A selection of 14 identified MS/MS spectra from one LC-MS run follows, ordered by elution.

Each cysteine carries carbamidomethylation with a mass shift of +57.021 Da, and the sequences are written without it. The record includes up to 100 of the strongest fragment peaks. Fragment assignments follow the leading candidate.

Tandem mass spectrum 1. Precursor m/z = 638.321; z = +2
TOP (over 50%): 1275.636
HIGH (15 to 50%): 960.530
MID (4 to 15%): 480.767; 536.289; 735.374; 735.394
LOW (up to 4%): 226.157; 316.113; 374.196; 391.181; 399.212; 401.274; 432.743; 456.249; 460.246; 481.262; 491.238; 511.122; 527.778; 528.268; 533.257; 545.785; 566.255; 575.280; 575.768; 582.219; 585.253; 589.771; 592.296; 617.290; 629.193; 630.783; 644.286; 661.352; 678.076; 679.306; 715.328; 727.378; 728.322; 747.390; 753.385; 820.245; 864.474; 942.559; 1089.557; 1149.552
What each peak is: 1275.64: precursor, 960.53: y8, 480.77: y8(2+), 536.29: y9-H2O(2+), 735.37: y6, 1089.56: y9, 316.11: b3
Possible identities:
* GEEPKGDYKPR - 90%

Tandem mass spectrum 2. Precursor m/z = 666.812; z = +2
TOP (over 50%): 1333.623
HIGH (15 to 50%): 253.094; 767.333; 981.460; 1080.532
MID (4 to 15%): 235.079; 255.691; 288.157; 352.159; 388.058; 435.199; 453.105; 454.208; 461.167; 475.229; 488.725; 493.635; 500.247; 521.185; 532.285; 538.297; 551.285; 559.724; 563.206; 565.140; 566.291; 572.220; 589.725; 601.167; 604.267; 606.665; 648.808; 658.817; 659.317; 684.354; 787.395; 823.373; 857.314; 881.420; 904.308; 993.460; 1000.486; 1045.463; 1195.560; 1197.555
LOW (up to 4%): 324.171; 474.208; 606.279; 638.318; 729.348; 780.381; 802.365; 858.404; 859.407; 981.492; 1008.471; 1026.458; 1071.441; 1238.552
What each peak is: 1080.53: y9, 767.33: y6, 981.46: y8, 253.09: b2, 435.20: b4-H2O, 475.23: y4, 566.29: b5, 604.27: y5, 1195.56: y10, 235.08: b2-H2O, 352.16: b3, 538.30: a5, 324.17: a3, 729.35: b6, 858.40: b7, 859.41: b7 13C, 1026.46: b9-H2O
Possible identities:
* HDVTLYEADNR - 99%

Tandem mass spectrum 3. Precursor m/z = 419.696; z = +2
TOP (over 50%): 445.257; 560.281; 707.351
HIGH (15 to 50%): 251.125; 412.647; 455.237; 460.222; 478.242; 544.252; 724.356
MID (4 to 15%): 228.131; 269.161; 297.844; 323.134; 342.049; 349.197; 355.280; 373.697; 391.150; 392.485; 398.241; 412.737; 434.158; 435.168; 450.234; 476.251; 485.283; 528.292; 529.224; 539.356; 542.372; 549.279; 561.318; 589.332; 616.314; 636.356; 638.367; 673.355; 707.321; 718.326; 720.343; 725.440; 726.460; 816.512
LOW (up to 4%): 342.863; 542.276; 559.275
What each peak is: 707.35: y6, 560.28: y5, 445.26: y4, 251.13: a2, 542.28: y5-H2O
Possible identities:
* MFDGNVR - 90%

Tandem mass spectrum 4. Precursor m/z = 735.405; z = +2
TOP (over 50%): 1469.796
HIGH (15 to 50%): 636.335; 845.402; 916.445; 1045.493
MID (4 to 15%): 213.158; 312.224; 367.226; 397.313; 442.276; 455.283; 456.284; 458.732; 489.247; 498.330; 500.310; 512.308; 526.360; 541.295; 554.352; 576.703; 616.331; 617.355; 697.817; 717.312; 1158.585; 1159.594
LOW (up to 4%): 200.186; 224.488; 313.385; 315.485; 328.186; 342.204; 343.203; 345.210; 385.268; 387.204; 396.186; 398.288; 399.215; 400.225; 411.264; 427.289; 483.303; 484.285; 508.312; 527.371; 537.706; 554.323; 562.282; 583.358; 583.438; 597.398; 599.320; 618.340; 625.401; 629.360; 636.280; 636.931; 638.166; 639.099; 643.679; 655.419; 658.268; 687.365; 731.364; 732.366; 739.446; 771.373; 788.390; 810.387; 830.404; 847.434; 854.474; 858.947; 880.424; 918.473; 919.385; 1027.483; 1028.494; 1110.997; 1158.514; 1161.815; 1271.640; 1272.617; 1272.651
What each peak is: 1469.80: precursor, 1045.49: y10, 916.45: y9, 845.40: y8, 636.34: y12(2+), 554.35: b5, 1159.59: y11 13C, 1158.59: y11, 312.22: b3, 458.73: y9(2+), 455.28: int. VLLE, 616.33: y5, 526.36: a5, 788.39: y7, 345.21: y3, 483.30: y4-H2O, 625.40: b6, 854.47: b9, 328.19: y3-NH3, 597.40: a6, 599.32: y5-NH3, 739.45: b8, 484.29: y4-NH3, 731.36: y6, 1272.65: y12 13C, 771.37: y7-NH3, 1271.64: y12, 1027.48: y10-H2O
Possible identities:
* VVLLEAGGDDRPTK - 99%

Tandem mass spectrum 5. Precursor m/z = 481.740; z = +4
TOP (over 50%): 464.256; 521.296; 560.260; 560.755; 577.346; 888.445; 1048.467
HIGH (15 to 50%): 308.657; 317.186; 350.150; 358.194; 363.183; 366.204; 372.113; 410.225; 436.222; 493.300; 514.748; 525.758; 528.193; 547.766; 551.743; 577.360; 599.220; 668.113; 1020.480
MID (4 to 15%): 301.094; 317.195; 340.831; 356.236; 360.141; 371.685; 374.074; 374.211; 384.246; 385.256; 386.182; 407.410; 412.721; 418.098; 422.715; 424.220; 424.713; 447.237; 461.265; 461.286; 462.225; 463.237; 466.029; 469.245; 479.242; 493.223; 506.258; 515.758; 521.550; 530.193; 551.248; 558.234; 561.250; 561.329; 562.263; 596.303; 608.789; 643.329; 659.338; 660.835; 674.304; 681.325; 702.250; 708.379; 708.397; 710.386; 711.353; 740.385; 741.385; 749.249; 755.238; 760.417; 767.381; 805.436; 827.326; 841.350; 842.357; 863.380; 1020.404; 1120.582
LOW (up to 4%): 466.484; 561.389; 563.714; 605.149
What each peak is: 577.35: y5, 521.30: b4, 560.26: b9(2+), 1048.47: b8, 464.26: y4, 888.45: b7, 1020.48: a8, 493.30: a4, 551.74: b9-NH3(2+), 608.79: b10(2+), 371.69: b6-NH3(2+), 463.24: int. MLFA, 447.24: y4-NH3, 708.38: y6, 356.24: a3, 741.39: b6-H2O, 551.25: b9-H2O(2+), 317.20: y3, 805.44: y7, 674.30: b11(2+)
Possible identities:
* RLNHHTECAPMLFAAR - 99%

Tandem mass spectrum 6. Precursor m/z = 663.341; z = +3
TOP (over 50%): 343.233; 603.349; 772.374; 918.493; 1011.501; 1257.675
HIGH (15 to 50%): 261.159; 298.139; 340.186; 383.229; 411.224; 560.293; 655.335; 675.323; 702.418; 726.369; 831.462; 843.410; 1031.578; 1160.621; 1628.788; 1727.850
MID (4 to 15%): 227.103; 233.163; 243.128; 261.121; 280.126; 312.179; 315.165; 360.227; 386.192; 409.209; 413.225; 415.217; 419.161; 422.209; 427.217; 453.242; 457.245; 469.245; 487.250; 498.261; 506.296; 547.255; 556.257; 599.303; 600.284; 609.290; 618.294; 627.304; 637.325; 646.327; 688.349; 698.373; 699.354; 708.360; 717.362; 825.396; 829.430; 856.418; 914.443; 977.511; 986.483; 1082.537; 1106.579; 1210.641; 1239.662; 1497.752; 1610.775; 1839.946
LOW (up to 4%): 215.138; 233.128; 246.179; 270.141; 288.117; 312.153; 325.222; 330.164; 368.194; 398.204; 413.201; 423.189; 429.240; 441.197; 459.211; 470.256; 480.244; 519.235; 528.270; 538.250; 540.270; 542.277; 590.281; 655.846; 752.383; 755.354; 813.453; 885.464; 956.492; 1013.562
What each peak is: 772.37: y6, 1011.50: y9, 1628.79: y15, 1727.85: y16, 560.29: y4, 261.16: b2, 675.32: y5, 843.41: y7, 1082.54: y10, 914.44: y8, 233.16: a2, 360.23: b3, 1497.75: y14, 413.23: y3, 1610.78: y15-H2O, 419.16: int. MTAD, 312.18: y2, 315.17: int. ADK, 1210.64: y11, 825.40: y7-H2O, 422.21: y7(2+), 977.51: b9, 413.20: y7-H2O(2+), 288.12: int. TAD, 542.28: y4-H2O
Possible identities:
* FLVMTADKAPAAPDFTHR - 99%

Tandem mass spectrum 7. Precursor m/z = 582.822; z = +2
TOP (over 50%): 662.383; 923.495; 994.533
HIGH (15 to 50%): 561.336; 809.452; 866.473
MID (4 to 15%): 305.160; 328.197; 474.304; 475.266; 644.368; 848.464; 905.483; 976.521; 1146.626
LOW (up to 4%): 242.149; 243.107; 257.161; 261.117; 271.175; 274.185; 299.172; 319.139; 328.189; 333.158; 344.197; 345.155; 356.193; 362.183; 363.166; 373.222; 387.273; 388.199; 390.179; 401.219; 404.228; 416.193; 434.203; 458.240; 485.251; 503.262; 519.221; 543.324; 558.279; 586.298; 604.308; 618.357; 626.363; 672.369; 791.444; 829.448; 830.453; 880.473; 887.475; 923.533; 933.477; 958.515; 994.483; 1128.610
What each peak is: 923.50: y9, 662.38: y6, 994.53: y10, 561.34: y5, 866.47: y8, 809.45: y7, 474.30: y4, 976.52: y10-H2O, 905.48: y9-H2O, 848.46: y8-H2O, 475.27: a6, 328.20: a5, 644.37: y6-H2O, 387.27: y3, 274.19: y2, 503.26: b6, 791.44: y7-H2O, 257.16: y2-NH3, 242.15: b3, 356.19: b5, 363.17: int. GGFT, 299.17: b4, 485.25: b6-H2O, 333.16: int. AGGF, 604.31: b7, 271.18: a4, 586.30: b7-H2O, 543.32: y5-H2O
Possible identities:
* GLAGGFTSSIVR - 99%

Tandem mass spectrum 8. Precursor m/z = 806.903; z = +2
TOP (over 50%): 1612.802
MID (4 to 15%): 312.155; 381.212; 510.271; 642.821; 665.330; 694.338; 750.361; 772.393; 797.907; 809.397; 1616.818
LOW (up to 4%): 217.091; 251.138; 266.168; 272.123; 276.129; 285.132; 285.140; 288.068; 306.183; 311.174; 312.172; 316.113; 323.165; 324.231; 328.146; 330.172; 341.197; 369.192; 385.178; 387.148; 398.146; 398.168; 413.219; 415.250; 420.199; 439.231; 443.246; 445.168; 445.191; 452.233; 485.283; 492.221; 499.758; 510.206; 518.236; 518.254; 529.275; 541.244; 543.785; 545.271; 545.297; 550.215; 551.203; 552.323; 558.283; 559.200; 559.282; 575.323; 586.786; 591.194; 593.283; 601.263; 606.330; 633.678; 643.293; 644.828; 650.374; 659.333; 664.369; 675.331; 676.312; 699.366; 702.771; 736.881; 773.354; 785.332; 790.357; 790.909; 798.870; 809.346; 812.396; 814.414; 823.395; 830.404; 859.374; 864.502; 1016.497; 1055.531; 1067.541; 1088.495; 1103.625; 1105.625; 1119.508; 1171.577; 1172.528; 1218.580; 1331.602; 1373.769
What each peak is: 1612.80: precursor, 797.91: precursor-H2O(2+), 312.16: b3-H2O, 750.36: y12(2+), 510.27: y4-H2O, 381.21: y3, 665.33: y5, 812.40: y6, 1055.53: y8, 330.17: b3, 443.25: b4, 558.28: b5
Possible identities:
* ISEIDDKFHFFSK - 90%

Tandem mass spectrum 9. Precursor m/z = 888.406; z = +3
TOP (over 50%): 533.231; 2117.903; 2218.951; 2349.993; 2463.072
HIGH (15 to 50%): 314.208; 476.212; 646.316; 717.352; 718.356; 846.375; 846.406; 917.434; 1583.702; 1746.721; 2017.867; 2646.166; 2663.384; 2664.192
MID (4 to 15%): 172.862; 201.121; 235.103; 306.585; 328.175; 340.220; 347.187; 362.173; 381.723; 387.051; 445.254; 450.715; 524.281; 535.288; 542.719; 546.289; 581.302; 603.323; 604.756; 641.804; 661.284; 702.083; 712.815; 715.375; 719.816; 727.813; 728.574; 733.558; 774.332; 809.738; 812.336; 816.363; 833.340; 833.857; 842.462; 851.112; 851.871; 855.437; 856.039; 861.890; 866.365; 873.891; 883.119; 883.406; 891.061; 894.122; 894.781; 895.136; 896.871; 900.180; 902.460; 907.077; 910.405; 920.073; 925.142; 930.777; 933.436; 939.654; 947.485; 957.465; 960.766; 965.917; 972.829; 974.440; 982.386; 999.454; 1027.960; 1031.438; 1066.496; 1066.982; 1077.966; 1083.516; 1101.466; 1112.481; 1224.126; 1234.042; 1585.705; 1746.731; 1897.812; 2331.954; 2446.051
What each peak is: 2463.07: y22, 2218.95: y20, 2117.90: y19, 2349.99: y21, 533.23: y5, 646.32: y6, 917.43: y9, 1583.70: b14, 846.41: y8, 476.21: y4, 2017.87: b18, 717.35: y7, 314.21: b3, 546.29: b5, 2331.95: y21-H2O, 873.89: b15(2+), 2446.05: y22-NH3, 1897.81: y17, 445.25: b4, 201.12: b2, 1101.47: y20-NH3(2+), 603.32: b6, 719.82: b13-NH3(2+), 450.72: y9-NH3(2+)
Possible identities:
* SILMTGYAHYM[Oxidation]GNQYAEAIGDADR - 98%

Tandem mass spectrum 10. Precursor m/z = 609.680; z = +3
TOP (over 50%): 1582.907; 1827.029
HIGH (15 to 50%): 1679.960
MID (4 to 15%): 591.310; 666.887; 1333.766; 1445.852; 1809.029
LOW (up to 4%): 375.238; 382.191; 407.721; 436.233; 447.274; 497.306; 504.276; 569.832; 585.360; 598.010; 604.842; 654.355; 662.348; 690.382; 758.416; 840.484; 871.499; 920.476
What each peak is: 1582.91: y13, 1827.03: precursor, 1679.96: y14, 1445.85: y12, 666.89: y11(2+), 591.31: y5, 375.24: y3, 840.48: y14(2+), 382.19: b3, 504.28: y4, 690.38: y6, 407.72: b6(2+), 585.36: y10(2+)
Possible identities:
* FPHLYRPLLVSEVTR - 99%

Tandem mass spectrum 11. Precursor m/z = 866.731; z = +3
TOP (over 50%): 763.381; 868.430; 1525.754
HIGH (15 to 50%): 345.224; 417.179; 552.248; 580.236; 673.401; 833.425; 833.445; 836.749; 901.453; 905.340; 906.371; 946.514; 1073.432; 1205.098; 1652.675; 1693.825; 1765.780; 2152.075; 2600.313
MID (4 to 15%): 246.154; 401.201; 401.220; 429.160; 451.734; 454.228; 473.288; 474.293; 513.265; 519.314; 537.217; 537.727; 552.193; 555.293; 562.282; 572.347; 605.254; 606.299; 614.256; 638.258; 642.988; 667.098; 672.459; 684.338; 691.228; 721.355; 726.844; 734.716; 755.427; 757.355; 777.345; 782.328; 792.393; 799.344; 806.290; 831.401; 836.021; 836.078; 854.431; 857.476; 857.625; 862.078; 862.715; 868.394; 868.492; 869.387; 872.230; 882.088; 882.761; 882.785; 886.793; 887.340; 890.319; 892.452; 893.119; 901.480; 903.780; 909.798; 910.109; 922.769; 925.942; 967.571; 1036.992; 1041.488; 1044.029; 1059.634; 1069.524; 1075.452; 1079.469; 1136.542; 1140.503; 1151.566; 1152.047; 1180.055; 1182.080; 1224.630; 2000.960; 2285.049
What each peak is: 1525.75: y13, 763.38: y13(2+), 417.18: int. PGFD, 673.40: y6, 833.43: y7, 1765.78: b15, 345.22: y3, 1073.43: b9, 946.51: y8, 905.34: b7, 1652.68: b14, 1693.83: y15, 580.24: int. PGFDY, 246.15: y2, 473.29: y4, 572.35: y5, 605.25: b11-H2O(2+), 887.34: b7-H2O, 537.22: b9(2+), 555.29: y9(2+), 806.29: b6, 614.26: b11(2+)
Possible identities:
* TCEHYDVPAPGFDYLCTVQVAR - 99%

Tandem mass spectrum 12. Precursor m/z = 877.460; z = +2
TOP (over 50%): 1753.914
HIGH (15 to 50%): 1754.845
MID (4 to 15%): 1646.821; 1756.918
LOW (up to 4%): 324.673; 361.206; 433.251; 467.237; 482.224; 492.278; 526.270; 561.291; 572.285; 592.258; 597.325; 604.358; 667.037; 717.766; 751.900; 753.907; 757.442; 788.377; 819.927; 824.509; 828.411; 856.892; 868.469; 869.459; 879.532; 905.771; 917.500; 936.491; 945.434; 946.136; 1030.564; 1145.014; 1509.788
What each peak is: 1753.91: precursor, 1030.56: b9, 917.50: b8, 868.47: precursor-H2O(2+), 561.29: y5, 597.33: b10(2+), 361.21: y3
Possible identities:
* RFNTLVDALYEADVK - 90%

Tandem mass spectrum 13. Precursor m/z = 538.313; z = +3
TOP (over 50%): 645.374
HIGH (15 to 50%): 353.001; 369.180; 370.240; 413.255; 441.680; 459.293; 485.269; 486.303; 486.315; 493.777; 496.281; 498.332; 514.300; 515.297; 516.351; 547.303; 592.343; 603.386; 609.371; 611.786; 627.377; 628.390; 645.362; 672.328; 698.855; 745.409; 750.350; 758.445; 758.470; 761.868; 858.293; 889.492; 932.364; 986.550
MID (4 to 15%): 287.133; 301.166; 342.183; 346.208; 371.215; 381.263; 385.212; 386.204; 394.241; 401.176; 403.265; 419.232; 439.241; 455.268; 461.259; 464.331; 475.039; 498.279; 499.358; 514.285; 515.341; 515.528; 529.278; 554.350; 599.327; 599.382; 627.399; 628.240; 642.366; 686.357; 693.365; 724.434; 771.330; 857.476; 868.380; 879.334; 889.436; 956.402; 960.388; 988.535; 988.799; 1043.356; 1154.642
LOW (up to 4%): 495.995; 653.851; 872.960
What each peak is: 645.37: y5, 889.49: y7, 459.29: y4, 627.38: b6, 514.30: b5, 493.78: y8(2+), 486.30: a5, 986.55: y8, 758.45: y6, 413.26: int. LWL, 496.28: b5-H2O, 485.27: y8-NH3(2+), 609.37: b6-H2O, 287.13: int. QSA, 371.22: y6-NH3(2+), 724.43: b7, 1154.64: b10, 346.21: y3, 386.20: int. QSAV, 342.18: int. IPM, 455.27: int. IPML, 419.23: b8-H2O(2+)
Possible identities:
* KQSAVIPMLWLAQK - 99%

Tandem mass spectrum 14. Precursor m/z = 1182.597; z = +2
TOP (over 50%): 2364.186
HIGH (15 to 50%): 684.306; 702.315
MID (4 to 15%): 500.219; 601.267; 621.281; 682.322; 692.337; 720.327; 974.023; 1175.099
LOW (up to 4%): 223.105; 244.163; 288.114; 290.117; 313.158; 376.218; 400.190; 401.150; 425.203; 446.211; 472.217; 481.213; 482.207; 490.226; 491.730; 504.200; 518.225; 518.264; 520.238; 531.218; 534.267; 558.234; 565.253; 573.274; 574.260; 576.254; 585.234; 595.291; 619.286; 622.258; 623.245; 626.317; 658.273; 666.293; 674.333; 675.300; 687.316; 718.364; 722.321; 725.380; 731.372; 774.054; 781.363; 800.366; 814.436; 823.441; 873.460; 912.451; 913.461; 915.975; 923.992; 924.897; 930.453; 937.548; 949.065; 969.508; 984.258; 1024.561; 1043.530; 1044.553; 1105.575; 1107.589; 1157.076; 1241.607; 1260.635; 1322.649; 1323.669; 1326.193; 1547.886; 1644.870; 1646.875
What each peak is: 2364.19: precursor, 702.32: b7-H2O, 682.32: y6, 720.33: b7, 500.22: b5-H2O, 601.27: b6-H2O, 401.15: b4-H2O, 518.23: b5, 595.29: y5, 1105.58: y10, 1644.87: y15, 873.46: y16(2+), 290.12: a3, 244.16: y2, 814.44: y15-NH3(2+), 1043.53: b10, 619.29: b6, 912.45: b9-H2O, 1241.61: b12-H2O, 923.99: y17(2+), 930.45: b9
Possible identities:
* EGMTVTTPILDTPVQVSGYMPK - 90%

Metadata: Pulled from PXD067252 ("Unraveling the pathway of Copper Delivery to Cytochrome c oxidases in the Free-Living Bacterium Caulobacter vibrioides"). The sample comes from Caulobacter vibrioides NA1000. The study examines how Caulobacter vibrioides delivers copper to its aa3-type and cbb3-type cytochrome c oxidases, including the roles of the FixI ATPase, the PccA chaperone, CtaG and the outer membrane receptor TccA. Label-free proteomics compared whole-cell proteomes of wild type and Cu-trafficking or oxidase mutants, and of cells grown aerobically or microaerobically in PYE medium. Recorded for this sample: strain: NA1000; material: whole cells. The protein sample was treated with trypsin for digestion. Source instrument: timsTOF Pro.